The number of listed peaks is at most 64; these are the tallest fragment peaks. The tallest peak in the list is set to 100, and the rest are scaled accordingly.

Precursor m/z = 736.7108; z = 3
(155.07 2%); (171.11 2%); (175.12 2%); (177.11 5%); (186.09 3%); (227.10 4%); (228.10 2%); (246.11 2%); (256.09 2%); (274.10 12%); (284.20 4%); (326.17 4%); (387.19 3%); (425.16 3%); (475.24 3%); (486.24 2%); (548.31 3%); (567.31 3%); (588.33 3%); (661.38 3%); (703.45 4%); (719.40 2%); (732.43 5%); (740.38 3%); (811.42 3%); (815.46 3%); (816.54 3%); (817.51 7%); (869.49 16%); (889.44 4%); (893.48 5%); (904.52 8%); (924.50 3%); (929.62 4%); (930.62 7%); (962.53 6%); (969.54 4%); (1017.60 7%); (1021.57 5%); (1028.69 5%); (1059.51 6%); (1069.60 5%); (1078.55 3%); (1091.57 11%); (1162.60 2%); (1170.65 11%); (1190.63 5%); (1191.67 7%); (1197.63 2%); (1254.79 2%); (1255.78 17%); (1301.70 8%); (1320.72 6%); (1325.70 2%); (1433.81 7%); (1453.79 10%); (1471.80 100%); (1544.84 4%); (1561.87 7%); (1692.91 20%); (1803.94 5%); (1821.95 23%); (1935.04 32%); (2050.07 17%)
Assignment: (+57.02)-TDLEMQIEGLKEELAYLR, 0.75; TD(+57.02)LEMQIEGLKEELAYLR, 0.15; none of these, 0.10
Localization is not certain.
Source protein: Keratin, type I cytoskeletal 16 (KRT16, P08779)
Protein positions: 235-252
Observed mass: 2207.111 Da
Interpreted peaks, assuming the first: y1 = 175.12; a2 = 246.11; b2-18 = 256.09; b2 = 274.10; b3 = 387.19; y7 = 893.48; y8 = 1021.57; y10 = 1191.67; y11 = 1320.72; y12 = 1433.81; y13-17 = 1544.84; y13 = 1561.87; y14 = 1692.91; y15-18 = 1803.94; y15 = 1821.95; y16 = 1935.04; y17 = 2050.07

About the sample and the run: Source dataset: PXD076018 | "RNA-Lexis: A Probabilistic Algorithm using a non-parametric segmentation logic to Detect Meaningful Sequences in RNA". This one is from Homo sapiens. Proteolysis was carried out with trypsin. Analysis was carried out on Orbitrap Exploris 480. Fragment m/z values are singly charged equivalents where a charge could be assigned, and as recorded otherwise.